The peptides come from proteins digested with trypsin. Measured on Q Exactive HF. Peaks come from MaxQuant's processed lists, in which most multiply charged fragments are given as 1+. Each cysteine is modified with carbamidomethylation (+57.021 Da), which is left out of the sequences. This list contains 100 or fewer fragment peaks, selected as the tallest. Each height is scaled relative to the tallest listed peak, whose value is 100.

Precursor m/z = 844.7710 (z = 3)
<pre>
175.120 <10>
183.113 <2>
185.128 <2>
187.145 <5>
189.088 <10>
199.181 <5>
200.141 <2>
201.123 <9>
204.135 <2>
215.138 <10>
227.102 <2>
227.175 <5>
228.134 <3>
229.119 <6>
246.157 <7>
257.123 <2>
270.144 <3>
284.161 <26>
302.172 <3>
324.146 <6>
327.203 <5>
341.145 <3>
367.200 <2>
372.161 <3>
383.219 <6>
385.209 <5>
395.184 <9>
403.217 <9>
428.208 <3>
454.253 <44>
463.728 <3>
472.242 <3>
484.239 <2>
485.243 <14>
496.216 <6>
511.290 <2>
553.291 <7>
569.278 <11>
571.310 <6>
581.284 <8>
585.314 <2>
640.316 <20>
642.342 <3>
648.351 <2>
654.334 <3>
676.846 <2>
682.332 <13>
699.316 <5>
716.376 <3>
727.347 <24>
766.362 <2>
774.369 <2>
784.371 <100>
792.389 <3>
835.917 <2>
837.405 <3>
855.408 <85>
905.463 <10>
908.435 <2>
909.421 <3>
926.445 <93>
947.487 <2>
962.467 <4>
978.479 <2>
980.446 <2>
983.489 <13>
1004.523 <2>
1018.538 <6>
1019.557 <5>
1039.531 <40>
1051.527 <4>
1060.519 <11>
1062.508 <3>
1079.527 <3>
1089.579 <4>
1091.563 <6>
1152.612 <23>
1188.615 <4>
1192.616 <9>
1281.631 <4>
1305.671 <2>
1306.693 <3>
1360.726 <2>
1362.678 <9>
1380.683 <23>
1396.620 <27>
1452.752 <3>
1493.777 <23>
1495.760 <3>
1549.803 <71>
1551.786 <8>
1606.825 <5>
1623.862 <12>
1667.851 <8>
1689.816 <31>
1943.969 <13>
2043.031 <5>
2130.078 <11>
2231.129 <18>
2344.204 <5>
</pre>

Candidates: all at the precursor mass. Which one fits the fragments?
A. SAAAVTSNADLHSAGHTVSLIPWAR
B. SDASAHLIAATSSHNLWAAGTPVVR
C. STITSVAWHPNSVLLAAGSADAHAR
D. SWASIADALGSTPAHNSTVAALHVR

Selected: C, STITSVAWHPNSVLLAAGSADAHAR.

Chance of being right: 0.99
Labelled peaks:
y1 175.120
y2 246.157
y3 383.219
y4 454.253
y5 569.278
y6 640.316
y7 727.347
y8 784.371
y9 855.408
y9++ 428.208
y10 926.445
y10++ 463.728
y11 1039.531
y12 1152.612
y15 1452.752
y16 1549.803
y19 1943.969
y20 2043.031
y21 2130.078
y22 2231.129
y23 2344.204
b2 189.088
b3 302.172
b4 403.217
b9 983.489
b12 1281.631
b13 1380.683
b14 1493.777
y8-H2O 766.362
y9-H2O 837.405
y10-H2O 908.435
y10-NH3 909.421
b3-H2O 284.161
b4-H2O 385.209
b5-H2O 472.242
b6-H2O 571.310
b7-H2O 642.342
b13-H2O 1362.678
b13-NH3++ 682.332
int. LA 185.128
int. TI-CO 187.145
int. LL-CO 199.181
int. TI 215.138
int. LL 227.175
int. WH 324.146
int. AWH 395.184
int. PNSVL 511.290